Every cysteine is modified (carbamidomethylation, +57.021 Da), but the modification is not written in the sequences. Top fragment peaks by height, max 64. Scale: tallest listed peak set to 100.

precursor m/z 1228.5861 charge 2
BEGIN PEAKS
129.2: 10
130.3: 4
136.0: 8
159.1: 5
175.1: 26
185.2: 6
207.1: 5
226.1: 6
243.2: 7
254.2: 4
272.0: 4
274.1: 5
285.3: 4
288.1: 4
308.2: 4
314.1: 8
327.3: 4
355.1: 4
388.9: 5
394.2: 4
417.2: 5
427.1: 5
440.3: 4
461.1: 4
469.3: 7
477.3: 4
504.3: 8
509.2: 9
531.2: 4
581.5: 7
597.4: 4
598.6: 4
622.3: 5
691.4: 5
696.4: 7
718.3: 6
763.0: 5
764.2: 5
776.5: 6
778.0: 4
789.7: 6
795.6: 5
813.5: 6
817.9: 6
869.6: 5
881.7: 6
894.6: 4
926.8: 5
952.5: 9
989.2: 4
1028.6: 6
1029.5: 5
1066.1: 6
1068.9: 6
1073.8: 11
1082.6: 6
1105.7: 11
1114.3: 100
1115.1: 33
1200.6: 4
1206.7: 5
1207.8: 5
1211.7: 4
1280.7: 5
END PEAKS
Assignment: TKPPLCIDTESADFYVDTLDR
ID confidence: 0.90
PTMs: only the fixed ones
Calculated monoisotopic mass: 2455.1577 Da
Precursor error: -0.0 ppm
Matched intensity: 34%
Bond coverage: 6 of 20
Source protein: Aminotransferase class-III (MSMEG_5211, A0R2R8)
Organism: Mycolicibacterium smegmatis
Explained peaks: 136.0 Imm-Y | 175.1 y1 | 327.3 b3 | 504.3 y4 | 509.2 a5 | 718.3 y6 | 1028.6 y8 | 1029.5 y8 M+1 | 1114.3 y19^2

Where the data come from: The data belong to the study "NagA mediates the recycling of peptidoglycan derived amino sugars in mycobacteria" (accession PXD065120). The biological material was derived from Mycolicibacterium smegmatis. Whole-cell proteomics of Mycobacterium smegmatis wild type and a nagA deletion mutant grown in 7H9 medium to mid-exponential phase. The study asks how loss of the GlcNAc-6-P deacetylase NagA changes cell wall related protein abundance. The sample: material: whole cells; medium: Middlebrook 7H9; time: mid-exponential phase (OD600 0.8); genotype: wild type. The digesting enzyme was trypsin. Measurements were performed with Orbitrap Fusion as the instrument. Low-resolution MS/MS; allow 0.5 m/z on fragment masses.